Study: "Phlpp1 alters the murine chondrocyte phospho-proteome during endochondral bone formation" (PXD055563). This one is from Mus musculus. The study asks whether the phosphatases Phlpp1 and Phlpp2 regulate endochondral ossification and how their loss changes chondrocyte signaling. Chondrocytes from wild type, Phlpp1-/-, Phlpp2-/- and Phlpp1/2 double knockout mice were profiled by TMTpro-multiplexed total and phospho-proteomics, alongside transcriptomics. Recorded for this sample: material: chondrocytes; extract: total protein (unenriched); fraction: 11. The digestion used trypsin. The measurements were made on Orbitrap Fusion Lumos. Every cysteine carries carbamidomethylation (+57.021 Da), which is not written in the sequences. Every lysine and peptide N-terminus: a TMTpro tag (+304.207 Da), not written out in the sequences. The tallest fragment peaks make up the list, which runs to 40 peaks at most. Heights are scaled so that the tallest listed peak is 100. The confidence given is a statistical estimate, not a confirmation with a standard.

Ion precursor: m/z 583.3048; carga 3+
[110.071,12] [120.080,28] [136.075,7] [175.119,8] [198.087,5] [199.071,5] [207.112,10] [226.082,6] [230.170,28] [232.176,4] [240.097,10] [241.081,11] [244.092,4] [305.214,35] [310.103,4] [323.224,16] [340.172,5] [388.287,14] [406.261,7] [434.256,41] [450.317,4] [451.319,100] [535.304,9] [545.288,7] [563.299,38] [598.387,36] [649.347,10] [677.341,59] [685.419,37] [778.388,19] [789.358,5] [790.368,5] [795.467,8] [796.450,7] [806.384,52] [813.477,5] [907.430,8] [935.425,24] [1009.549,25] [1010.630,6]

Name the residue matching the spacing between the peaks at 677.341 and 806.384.
A gap of 129.043 fits glutamate (E), residue mass 129.043.

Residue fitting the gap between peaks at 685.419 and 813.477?
The distance between the peaks is 128.058, which fits the residue mass of glutamine (Q), 128.059.

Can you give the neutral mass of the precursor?
1746.893 Da, calculated as (m/z − 1.00728) × 3.

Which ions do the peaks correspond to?
451.319 y1 +K, 598.387 y2 +F, 685.419 y3 +S, 813.477 y4 +Q, 434.256 b1 +E, 563.299 b2 +E, 677.341 b3 +N, 806.384 b4 +E, 935.425 b5 +E, 795.467 y4-H2O, 796.450 y4-NH3, 545.288 b2-H2O, 789.358 b4-NH3, 406.261 a1, 535.304 a2, 649.347 a3, 778.388 a4, 907.430 a5, 226.082 internal-EN-H2O, 244.092 internal-EN, 120.080 F immonium, 305.214 cleaved tag, 790.368 b4-NH3 iso1

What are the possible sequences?
EENEEQSFK, very strong

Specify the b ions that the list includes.
b1, b2, b3, b4 and b5.

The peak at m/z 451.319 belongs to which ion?
The identity of the m/z 451.319 peak is y1: the last residue (K), charge 1+.